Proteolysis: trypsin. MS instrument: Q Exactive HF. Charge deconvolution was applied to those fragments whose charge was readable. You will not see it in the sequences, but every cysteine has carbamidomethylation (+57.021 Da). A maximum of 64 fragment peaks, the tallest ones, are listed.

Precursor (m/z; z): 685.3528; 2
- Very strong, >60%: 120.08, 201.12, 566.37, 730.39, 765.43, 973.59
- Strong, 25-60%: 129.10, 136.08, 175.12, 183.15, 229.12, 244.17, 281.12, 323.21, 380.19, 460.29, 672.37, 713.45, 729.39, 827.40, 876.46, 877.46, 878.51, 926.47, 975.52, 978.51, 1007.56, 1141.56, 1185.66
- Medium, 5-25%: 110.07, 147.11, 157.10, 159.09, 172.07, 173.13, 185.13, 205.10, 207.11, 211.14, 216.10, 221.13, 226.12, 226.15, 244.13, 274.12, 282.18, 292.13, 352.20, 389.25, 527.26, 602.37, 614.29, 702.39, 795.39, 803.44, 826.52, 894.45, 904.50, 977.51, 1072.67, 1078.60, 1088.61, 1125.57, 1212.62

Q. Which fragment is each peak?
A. 120.08: imm(F); 136.08: imm(Y); 175.12: y1; 205.10: b2; 216.10: GSA internal; 274.12: b3-H2O; 292.13: b3; 389.25: y3; 602.37: y5; 765.43: y6; 878.51: y7; 1007.56: y8; 1078.60: y9

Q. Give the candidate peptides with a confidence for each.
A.
* FGSAEIYNVLTR: 0.90

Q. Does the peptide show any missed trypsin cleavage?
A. Zero.

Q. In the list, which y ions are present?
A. y1, y3, y5, y6, y7, y8 and y9.

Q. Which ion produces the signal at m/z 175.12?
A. The peak at m/z 175.12 comes from y1, that is, the last residue (R), charge 1+.

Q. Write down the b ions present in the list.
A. b2 and b3.